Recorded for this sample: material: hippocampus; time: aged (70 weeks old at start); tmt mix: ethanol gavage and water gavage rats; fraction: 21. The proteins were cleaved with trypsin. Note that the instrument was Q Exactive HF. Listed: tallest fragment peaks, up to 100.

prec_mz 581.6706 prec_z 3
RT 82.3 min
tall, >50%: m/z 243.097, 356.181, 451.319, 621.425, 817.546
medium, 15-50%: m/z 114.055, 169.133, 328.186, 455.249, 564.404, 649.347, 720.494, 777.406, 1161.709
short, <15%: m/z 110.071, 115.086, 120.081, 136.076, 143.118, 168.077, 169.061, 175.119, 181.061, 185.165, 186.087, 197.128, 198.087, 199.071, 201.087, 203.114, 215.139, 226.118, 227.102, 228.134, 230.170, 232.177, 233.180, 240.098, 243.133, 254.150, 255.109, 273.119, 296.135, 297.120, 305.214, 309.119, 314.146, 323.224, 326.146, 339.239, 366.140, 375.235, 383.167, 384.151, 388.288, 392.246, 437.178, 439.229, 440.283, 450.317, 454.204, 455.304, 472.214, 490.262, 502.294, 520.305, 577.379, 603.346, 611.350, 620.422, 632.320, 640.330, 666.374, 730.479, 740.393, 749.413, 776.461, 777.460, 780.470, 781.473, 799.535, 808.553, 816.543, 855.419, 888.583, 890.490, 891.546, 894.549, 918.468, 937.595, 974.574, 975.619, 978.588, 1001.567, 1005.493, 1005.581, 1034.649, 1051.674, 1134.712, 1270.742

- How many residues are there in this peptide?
  Peptide length = 14 residues.

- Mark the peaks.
  621.425 y3; 817.546 y5; 451.319 y1; 356.181 b3; 243.097 b2; 114.055 b1; 169.133 int. PV-CO; 720.494 y4; 455.249 b4; 564.404 y2; 328.186 a3; 197.128 int. PV; 254.150 int. PVG; 186.087 int. QG; 305.214 tag ion; 255.109 int. GQS-H2O; 314.146 int. QGQ; 888.583 y6; 228.134 int. VQ; 975.619 y7; 273.119 int. GQS; 640.330 b6; 215.139 int. EL-CO; 1270.742 y10-H2O; 855.419 b8; 243.133 int. EL; 1005.493 b10-H2O

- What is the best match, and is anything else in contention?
  1. [+42.0106]-AELVQGQSAPVGLK[+304.2071] (prob. 99%)